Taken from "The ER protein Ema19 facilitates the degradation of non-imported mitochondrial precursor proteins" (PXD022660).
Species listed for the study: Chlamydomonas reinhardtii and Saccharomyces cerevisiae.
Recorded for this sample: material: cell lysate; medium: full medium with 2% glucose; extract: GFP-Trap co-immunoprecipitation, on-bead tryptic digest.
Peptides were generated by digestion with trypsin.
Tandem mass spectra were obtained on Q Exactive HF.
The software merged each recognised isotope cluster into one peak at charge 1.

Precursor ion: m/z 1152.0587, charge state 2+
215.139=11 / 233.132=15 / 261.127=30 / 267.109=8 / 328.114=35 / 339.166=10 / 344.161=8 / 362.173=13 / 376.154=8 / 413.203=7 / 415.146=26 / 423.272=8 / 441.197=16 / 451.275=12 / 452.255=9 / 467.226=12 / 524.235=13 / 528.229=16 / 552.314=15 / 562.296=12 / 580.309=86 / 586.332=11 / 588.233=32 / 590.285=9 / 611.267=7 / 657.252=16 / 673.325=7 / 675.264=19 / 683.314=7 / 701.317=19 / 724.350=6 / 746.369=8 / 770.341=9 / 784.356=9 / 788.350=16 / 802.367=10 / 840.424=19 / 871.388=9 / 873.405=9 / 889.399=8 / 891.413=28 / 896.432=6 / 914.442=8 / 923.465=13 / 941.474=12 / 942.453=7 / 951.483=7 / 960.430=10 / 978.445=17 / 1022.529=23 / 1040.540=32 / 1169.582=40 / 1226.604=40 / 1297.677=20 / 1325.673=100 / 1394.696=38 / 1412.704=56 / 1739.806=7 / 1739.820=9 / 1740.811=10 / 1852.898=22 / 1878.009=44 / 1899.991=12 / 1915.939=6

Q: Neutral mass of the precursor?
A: A neutral mass of 2302.103 Da follows from (m/z − 1.00728) × 2.

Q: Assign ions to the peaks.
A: {"LT internal": 215.139, "LM(+15.99)-CO internal": 233.132, "LM(+15.99) internal": 261.127, "HE internal": 267.109, "PDD internal": 328.114, "PYT-H2O internal": 344.161, "PYT internal": 362.173, "DLM(+15.99) internal": 376.154, "SPDD internal": 415.146, "PDDL internal": 441.197, "SLHE internal": 467.226, "a5": 552.314, "b5-H2O": 562.296, "b5": 580.309, "PDDLM(+15.99) internal": 588.233, "PYTVE internal": 590.285, "PDDLM(+15.99)L internal": 701.317, "b7": 840.424, "y8-H2O": 873.405, "y8": 891.413, "y9-CH4SO": 914.442, "b8-H2O": 923.465, "b8": 941.474, "y9-H2O": 960.430, "y9": 978.445, "b9-H2O": 1022.529, "b9": 1040.540, "b10": 1169.582, "b11": 1226.604, "a12": 1297.677, "b12": 1325.673, "b13-H2O": 1394.696, "b13": 1412.704, "b16": 1739.806, "b16 M+1": 1740.811, "b17": 1852.898}

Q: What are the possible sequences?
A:
* LSLHEPYTVEGVSPDDLM(+15.99)LTA	secure

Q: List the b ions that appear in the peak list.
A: b5, b7, b8, b9, b10, b11, b12, b13, b16 and b17.

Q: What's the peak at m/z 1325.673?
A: The ion observed at m/z 1325.673 is b12. It represents the first 12 residues (LSLHEPYTVEGV), charge 1+.

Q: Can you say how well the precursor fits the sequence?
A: The mass error is -0.4 ppm, as the calculated m/z is 1152.0592.

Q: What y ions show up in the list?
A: y8 and y9.